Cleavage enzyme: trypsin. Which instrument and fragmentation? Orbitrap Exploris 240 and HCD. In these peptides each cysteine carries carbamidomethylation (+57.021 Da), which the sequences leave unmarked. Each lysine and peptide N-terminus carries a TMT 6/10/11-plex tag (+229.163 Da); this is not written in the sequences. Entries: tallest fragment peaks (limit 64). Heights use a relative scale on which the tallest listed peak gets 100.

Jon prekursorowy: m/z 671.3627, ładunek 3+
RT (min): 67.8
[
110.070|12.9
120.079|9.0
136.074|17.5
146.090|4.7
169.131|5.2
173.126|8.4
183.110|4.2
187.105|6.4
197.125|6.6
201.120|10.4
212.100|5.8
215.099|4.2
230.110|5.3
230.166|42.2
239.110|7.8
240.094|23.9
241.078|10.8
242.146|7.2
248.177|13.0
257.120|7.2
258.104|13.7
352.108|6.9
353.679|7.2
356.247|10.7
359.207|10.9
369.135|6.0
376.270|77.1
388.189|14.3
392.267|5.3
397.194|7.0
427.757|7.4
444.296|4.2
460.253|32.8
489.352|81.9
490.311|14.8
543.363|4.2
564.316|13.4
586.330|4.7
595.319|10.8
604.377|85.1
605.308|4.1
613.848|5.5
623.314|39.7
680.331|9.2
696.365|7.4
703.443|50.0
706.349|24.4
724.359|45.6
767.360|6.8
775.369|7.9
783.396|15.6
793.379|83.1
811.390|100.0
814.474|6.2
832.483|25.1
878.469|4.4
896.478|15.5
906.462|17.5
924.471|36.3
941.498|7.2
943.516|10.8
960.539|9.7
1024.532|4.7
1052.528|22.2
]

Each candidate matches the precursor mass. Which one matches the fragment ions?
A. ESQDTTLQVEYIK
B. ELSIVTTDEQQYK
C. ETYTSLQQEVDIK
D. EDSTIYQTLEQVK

Answer: C
Counting the matched b and y ions gives 3 for A, 2 for B, 13 for C and 2 for D.

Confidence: 0.99
Annotated peaks: immonium Y at 136.07, int. SL-CO at 173.13, int. SL-H2O at 183.11, int. VD-CO at 187.11, int. SL at 201.12, int. VD at 215.10, int. QE-CO at 230.11, cleaved tag at 230.17, int. QE-H2O at 240.09, int. LQ at 242.15, int. QQ at 257.12, int. QE at 258.10, b1 at 359.21, y1 at 376.27, b2 at 460.25, y2 at 489.35, a3 at 595.32, y3 at 604.38, b3-H2O at 605.31, b3 at 623.31, a4 at 696.37, y4 at 703.44, b4-H2O at 706.35, b4 at 724.36, a5 at 783.40, b5-H2O at 793.38, b5 at 811.39, y5-H2O at 814.47, y5 at 832.48, a6 at 896.48, b6-H2O at 906.46, b6 at 924.47, y6-NH3 at 943.52, y6 at 960.54, a7 at 1024.53, b7 at 1052.53